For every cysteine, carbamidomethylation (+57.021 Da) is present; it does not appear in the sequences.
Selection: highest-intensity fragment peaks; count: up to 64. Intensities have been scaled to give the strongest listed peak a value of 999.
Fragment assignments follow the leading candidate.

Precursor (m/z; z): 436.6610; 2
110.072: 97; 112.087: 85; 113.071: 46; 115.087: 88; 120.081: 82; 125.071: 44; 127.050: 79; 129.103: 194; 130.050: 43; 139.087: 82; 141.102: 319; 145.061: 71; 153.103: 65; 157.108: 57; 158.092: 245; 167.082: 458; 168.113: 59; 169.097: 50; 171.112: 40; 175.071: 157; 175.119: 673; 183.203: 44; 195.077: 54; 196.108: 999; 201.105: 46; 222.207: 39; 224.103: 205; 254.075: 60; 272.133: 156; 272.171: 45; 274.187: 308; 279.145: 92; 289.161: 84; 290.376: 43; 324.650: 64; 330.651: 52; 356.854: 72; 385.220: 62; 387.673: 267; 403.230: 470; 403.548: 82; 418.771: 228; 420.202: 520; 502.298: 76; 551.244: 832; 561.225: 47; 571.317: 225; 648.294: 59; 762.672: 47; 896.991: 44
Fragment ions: imm. R-NH3 112.087; b2-H3PO4+ 127.050; y1-H2O+ 157.108; y1-NH3+ 158.092; y1+ 175.119; b3-H3PO4+ 224.103; y2-NH3+ 272.133; y2+ 289.161; y5++ 324.650; parent-H3PO4++ 387.673; y3+ 420.202; y4+ 551.244; y5+ 648.294
Best hit: GS[+79.9663]PMMNR - 0.99
Mods: phosphorylation on S2
Protein match: Nuclear receptor corepressor 1 (NCOR1, O75376)
Residues: 1495-1501
Organism: Homo sapiens

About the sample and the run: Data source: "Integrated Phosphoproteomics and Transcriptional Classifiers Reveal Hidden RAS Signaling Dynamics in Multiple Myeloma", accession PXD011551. Source species: Homo sapiens. Experimental condition: health: multiple myeloma; strain: MM.1S; extract: phosphopeptide enrichment (Fe3+-IMAC). Protease used: trypsin. Note that the data were acquired on Q Exactive Plus with HCD fragmentation.